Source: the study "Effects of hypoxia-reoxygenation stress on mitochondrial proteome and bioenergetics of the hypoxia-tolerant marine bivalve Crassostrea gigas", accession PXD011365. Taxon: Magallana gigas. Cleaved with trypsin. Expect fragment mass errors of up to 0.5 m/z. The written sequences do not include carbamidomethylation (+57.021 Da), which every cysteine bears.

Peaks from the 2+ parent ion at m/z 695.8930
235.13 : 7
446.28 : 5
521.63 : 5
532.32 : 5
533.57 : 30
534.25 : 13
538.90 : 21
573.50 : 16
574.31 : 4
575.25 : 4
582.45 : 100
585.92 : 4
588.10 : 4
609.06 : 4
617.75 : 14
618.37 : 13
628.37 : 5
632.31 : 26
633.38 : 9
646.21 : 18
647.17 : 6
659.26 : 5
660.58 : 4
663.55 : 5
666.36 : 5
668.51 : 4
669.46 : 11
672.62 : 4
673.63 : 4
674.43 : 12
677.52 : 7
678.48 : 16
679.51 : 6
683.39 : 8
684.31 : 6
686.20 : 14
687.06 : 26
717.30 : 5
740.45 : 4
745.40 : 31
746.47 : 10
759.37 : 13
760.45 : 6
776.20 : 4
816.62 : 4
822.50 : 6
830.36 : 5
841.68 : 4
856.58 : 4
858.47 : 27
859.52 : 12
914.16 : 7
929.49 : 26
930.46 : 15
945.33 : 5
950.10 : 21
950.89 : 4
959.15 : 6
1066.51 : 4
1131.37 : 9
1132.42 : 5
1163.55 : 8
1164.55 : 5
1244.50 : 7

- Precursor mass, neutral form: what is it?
  Take the m/z, subtract 1.00728, multiply what remains by 2, and you get 1389.771 Da.

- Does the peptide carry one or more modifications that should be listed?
  No.

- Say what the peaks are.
  582.45: y11²⁺ | 745.40: y7 | 533.57: y10²⁺ | 858.47: y8 | 687.06: precursor-H2O²⁺ | 929.49: y9 | 632.31: y6 | 646.21: b7 | 573.50: y11-H2O²⁺ | 930.46: y9+i | 617.75: y12²⁺ | 759.37: b8 | 859.52: y8+i | 746.47: y7+i | 633.38: y6+i | 1163.55: y11 | 647.17: b7+i | 760.45: b8+i | 1164.55: y11+i | 446.28: y4 | 945.33: b10 | 628.37: b7-H2O | 575.25: y5 | 1066.51: y10

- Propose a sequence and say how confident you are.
  GVAPHAILGELTGR
Est. probability: 0.99

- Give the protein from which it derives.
  pyruvate dehydrogenase (acetyl-transferring) (CGI_10004181, K1QI11), residues 186 to 199; the same sequence is also encoded elsewhere (other genes: 3).

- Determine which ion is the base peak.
  m/z 582.45 represents y11²⁺, namely the last 11 residues (PHAILGELTGR), charge 2+.

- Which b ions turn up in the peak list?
  b7, b8 and b10.